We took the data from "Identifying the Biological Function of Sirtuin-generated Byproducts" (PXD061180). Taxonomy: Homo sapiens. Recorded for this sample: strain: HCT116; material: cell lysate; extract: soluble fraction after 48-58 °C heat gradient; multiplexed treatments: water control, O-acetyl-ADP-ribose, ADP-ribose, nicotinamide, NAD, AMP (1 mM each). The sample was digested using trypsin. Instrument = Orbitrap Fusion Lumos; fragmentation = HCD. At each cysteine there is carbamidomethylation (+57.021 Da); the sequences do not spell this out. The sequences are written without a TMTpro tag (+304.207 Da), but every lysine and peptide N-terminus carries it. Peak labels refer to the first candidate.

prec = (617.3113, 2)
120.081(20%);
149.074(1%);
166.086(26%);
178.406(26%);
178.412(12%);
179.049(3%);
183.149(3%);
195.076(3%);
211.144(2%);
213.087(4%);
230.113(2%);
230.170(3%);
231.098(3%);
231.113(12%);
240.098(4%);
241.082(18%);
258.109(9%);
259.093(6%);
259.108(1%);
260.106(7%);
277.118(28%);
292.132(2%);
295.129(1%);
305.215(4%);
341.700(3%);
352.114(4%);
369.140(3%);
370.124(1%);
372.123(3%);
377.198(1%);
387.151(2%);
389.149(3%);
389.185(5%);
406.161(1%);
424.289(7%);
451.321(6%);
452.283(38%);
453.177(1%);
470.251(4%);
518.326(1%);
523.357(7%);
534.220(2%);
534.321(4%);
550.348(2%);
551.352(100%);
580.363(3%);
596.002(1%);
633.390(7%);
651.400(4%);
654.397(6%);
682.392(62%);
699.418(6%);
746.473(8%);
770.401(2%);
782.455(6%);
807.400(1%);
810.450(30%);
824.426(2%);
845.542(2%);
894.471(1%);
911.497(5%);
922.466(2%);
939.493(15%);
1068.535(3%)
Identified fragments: 120.081 = immonium F, 166.086 = y1, 230.113 = QE-CO internal, 231.098 = EE-CO internal, 240.098 = QE-H2O internal, 241.082 = EE-H2O internal, 258.109 = QE internal, 259.093 = EE internal, 260.106 = MQ internal, 277.118 = y2-H2O, 295.129 = y2, 305.215 = intact tag, 369.140 = QEE-H2O internal, 387.151 = QEE internal, 389.149 = MQE internal, 406.161 = y3-H2O, 424.289 = a1, 452.283 = b1, 523.357 = a2, 534.220 = y4-H2O, 551.352 = b2, 654.397 = a3, 682.392 = b3, 782.455 = a4, 810.450 = b4, 911.497 = a5, 922.466 = b5-NH3, 939.493 = b5, 1068.535 = b6
Peptide: FVMQEEF
Reliability: firm
Modified residues: only the fixed ones | Molecular formula: C51[13C]7H85N9[15N]2O16S | Monoisotopic mass: 1232.6072 Da | Mass error: +0.7 ppm | Bond coverage: 6 of 6 | Protein's organism: Homo sapiens | Precursor neutral mass: 1232.608 Da | Specificity: one end was not made by the enzyme | Stretches of unproven order: none